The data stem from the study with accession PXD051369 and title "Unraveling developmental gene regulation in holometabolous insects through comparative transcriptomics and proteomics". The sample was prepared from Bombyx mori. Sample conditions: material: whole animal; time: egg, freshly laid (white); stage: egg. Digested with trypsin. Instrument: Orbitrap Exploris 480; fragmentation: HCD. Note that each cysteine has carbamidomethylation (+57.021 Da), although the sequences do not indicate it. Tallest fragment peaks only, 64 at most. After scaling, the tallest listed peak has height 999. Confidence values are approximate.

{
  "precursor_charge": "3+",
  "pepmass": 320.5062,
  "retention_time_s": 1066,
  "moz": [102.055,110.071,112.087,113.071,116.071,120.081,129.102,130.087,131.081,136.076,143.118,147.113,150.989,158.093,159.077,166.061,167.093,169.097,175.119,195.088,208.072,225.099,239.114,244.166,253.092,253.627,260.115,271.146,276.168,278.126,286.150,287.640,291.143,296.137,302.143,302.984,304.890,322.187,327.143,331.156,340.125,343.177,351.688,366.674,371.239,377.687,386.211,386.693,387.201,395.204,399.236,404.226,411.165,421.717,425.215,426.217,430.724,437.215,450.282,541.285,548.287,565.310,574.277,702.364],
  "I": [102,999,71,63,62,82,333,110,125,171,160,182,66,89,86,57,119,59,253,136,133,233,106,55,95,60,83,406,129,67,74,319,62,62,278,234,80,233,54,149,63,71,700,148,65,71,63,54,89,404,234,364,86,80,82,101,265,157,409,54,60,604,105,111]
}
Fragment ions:
Imm-H: 110.071
y5^2: 351.688
y4: 565.310
y3: 450.282
b4: 395.204
y1-H2O: 129.102
y7^2: 430.724
int SH: 225.099
y1: 147.113
a2: 143.118
int AS-CO: 131.081
y5: 702.364
y1-NH3: 130.087
int HD: 253.092
int AS: 159.077
int ASHD: 411.165
Imm-F: 120.081
y7-H2O^2: 421.717
y5-NH3^2: 343.177
Imm-R-NH3: 112.087
int ASH-H2O: 278.126
int SHD: 340.125
int ASH: 296.137
y4-NH3: 548.287
y6-NH3^2: 386.693
Best hit: VASHDFRK - firm, 98%
Molecular formula: C42H66N14O12; Monoisotopic mass: 958.4985 Da; Matched intensity: 52%; Source protein: Egg-specific protein (693022, Q17219); Residues: 458-465; Taxon: Bombyx mori; Cleavage: one end was not made by the enzyme